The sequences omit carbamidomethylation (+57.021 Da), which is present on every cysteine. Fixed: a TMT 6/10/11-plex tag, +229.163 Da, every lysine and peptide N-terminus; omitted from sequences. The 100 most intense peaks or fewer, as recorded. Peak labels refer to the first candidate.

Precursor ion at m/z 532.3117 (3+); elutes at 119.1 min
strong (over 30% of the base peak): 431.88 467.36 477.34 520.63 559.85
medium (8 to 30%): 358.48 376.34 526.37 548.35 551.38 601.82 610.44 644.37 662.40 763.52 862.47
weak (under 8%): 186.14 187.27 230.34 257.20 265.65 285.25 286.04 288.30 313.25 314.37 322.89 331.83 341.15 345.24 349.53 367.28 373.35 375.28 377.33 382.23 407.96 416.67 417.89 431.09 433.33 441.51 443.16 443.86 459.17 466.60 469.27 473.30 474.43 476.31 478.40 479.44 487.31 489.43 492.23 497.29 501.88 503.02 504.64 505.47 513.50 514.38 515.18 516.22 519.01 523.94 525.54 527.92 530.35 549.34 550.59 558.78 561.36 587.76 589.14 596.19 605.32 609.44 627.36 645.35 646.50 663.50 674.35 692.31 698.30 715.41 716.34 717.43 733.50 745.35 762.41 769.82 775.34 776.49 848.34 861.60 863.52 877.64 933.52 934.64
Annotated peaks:
y1	376.34
y2	477.34
y3	548.35
y4	662.40
y4++	331.83
y5	733.50
y5++	367.28
b3	605.32
b5	763.52
b5++	382.23
b6	862.47
b6++	431.88
b7	933.52
b7++	467.36
b9++	559.85
b10++	610.44
y4-H2O	644.37
y5-H2O	715.41
b4-H2O	674.35
b5-H2O++	373.35
b10-H2O++ or b10-NH3++	601.82
precursor-H2O+++	526.37
y1 13C	377.33
y2 13C	478.40
y3 13C	549.34
y4 13C	663.50
b6 13C	863.52
b7 13C	934.64
Candidate sequences:
1. DFLSAVANATK: 99%
Chemical formula: C66[13C]8H121N15[15N]2O21
Precursor mass error: +0.0 ppm
Share of listed intensity explained: 70%
Organism: Paratrimastix pyriformis
Measured neutral mass: 1593.913 Da
Residues the ladder does not order: D1-L3, S4-A5

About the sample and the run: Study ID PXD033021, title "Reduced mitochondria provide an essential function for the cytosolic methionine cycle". Source species: Paratrimastix pyriformis. Conditions of this sample: material: cells; tmt channels: differential centrifugation subcellular fractions (LOPIT). Cleaved with trypsin. Run on Orbitrap Fusion, fragmented with CID. Expect fragment mass errors of up to 0.5 m/z.